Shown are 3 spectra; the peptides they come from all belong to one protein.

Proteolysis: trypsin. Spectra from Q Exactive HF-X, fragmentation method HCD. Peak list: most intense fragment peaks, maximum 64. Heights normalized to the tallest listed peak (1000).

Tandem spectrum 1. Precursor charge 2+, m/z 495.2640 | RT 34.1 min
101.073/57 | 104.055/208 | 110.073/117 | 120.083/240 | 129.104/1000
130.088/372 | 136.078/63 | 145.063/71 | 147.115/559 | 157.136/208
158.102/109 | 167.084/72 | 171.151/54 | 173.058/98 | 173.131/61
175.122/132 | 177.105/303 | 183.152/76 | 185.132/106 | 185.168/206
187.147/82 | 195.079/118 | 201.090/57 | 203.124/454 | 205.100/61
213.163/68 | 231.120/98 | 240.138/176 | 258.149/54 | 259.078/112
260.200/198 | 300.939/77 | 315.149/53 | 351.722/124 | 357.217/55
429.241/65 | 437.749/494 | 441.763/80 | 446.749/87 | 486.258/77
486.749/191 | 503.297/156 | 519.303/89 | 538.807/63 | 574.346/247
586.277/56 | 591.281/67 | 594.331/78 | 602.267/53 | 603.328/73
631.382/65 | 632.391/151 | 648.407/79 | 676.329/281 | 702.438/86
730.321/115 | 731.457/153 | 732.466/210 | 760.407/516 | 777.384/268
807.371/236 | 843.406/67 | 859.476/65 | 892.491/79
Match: DGDKWQLK
ID confidence: 99%
Explained peaks:
ion	m/z
y1-H2O	129.10
y1	147.12
y7²⁺	437.75
y1-NH3	130.09
y4	574.35
y2	260.20
p-NH3²⁺	486.75
y5²⁺	351.72
b6	730.32
b2	173.06
y5	702.44
p-H2O²⁺	486.26
a2	145.06
b7	843.41
y7-NH3²⁺	429.24
imm. Q	101.07
b5	602.27

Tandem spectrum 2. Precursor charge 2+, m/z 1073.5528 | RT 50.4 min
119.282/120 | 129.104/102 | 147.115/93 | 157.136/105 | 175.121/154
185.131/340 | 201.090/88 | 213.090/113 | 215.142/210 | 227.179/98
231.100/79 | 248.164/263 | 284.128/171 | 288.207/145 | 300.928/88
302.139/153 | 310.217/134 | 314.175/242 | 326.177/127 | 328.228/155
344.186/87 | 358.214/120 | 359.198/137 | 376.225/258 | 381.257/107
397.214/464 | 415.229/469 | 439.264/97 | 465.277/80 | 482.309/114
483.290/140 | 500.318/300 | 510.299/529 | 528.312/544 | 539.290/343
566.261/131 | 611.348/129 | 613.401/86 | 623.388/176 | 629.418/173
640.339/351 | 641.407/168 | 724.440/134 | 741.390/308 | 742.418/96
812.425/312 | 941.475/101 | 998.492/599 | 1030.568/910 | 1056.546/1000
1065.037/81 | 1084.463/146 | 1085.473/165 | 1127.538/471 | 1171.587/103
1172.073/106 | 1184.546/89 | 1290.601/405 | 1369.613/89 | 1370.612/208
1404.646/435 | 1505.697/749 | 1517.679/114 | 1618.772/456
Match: LAETLLTNYEGEATTYQTK
ID confidence: 99%
Explained peaks:
ion	m/z
y13	1505.70
y9	998.49
b5	528.31
b5-H2O	510.30
y10	1127.54
b4	415.23
b4-H2O	397.21
y14	1618.77
y12	1404.65
y11	1290.60
y5	640.34
y4	539.29
b2	185.13
y7	812.43
y6	741.39
a5	500.32
y2	248.16
y3	376.23
b3	314.18
TL internal	215.14
b6-H2O	623.39
AET-H2O internal	284.13
TLL internal	328.23
AET internal	302.14
y3-NH3	359.20
TLL-H2O internal	310.22
b7-H2O	724.44
ETL-H2O internal	326.18
y3-H2O	358.21
ET-H2O internal	213.09
a2	157.14
y1-H2O	129.10
y8	941.48
LL internal	227.18
y1	147.12
AE internal	201.09
ETL internal	344.19
p-NH3²⁺	1065.04
ET internal	231.10

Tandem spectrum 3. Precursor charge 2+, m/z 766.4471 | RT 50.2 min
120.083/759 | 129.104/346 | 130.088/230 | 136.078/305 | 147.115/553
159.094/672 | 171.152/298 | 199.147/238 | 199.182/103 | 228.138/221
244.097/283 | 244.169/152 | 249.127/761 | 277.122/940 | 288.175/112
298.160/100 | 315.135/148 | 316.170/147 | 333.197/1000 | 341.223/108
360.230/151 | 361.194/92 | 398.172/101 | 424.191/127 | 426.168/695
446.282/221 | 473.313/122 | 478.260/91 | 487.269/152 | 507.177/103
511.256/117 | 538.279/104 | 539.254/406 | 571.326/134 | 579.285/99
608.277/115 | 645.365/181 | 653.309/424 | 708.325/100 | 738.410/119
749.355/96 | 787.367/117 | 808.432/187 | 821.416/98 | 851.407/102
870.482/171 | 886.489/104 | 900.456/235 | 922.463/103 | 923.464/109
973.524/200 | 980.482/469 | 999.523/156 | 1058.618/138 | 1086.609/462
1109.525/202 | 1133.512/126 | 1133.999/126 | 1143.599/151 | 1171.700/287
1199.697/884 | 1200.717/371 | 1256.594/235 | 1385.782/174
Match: VQLRPYESIIWK
ID confidence: 99%
Explained peaks:
ion	m/z
y2	333.20
b10	1199.70
imm. W	159.09
y1	147.12
b9	1086.61
y1-H2O	129.10
imm. Y	136.08
a10	1171.70
y1-NH3	130.09
y3	446.28
b2	228.14
b8	973.52
b11	1385.78
b8²⁺	487.27
y2-NH3	316.17
a9	1058.62
b3	341.22
b7	886.49
b8-H2O²⁺	478.26

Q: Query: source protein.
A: Alpha,alpha-phosphotrehalase (treC, A0A1D2LT62, Brochothrix thermosphacta).

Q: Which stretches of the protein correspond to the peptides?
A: DGDKWQLK (285-292), LAETLLTNYEGEATTYQTK (521-539), VQLRPYESIIWK (540-551).

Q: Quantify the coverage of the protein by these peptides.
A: In residues: 39 of 556, or 7%.